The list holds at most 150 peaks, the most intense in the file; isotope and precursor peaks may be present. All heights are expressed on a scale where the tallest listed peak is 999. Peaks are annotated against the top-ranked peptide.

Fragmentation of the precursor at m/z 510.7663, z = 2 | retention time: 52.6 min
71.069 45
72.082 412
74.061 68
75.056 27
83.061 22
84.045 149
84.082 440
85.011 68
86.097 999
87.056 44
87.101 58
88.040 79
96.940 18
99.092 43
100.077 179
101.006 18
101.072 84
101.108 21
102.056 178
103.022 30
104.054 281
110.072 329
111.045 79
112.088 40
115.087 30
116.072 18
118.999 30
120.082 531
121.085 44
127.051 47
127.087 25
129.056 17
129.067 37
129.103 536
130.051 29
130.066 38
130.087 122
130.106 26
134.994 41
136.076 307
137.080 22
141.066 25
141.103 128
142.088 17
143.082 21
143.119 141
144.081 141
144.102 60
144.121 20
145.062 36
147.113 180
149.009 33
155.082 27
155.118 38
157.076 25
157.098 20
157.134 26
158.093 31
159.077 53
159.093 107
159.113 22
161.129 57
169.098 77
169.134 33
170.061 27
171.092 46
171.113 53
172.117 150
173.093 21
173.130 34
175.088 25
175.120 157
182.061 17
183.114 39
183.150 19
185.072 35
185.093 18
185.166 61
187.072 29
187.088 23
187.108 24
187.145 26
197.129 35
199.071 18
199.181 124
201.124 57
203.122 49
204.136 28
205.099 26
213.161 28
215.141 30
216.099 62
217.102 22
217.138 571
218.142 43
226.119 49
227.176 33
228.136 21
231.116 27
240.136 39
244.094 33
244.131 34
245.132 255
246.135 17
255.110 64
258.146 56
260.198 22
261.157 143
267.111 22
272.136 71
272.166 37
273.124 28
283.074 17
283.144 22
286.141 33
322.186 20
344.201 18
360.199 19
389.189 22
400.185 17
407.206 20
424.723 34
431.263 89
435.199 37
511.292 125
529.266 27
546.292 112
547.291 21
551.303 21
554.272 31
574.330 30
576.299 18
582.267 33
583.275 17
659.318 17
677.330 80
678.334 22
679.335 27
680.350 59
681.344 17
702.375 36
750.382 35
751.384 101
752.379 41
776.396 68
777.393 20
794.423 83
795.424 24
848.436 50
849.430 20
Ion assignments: 147.113 [y1 +K] | 261.157 [y2 +N] | 431.263 [y4 +GI] | 546.292 [y5 +N(deam)] | 677.330 [y6 +M] | 776.396 [y7 +V] | 245.132 [b2 +ML] | 344.201 [b3 +V] | 129.103 [y1-18] | 130.087 [y1-17] | 244.131 [y2-17] | 529.266 [y5-17] | 217.138 [a2] | 286.141 [int. N(deam)GI] | 400.185 [int. N(deam)GIN] | 72.082 [immonium V] | 84.082 [immonium K-17] | 86.097 [immonium L/I] | 87.056 [immonium N] | 101.108 [immonium K] | 104.054 [immonium M] | 87.101 [immonium L/I M+1] | 218.142 [a2 M+1] | 246.135 [b2 M+1] | 547.291 [y5 M+1] | 678.334 [y6 M+1] | 777.393 [y7 M+1]
Proposed sequence: MLVMN(deam)GINK (90%)
Mods: deamidation on N5 | Formula: C43H77N11O13S2 | Error: +3.6 ppm | Bonds covered: 6 of 8 | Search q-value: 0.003 | Measured neutral mass: 1019.518 Da | Residues whose order the peaks leave open: M1-L2, G6-I7

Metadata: Organisms in this study: Candidatus Kuenenia stuttgartensis and Candidatus Brocadia sapporoensis. Recorded for this sample: material: enrichment culture biomass. Proteins were subjected to digestion with trypsin. The peptide ions were fragmented by HCD; the mass spectrometer was Q Exactive.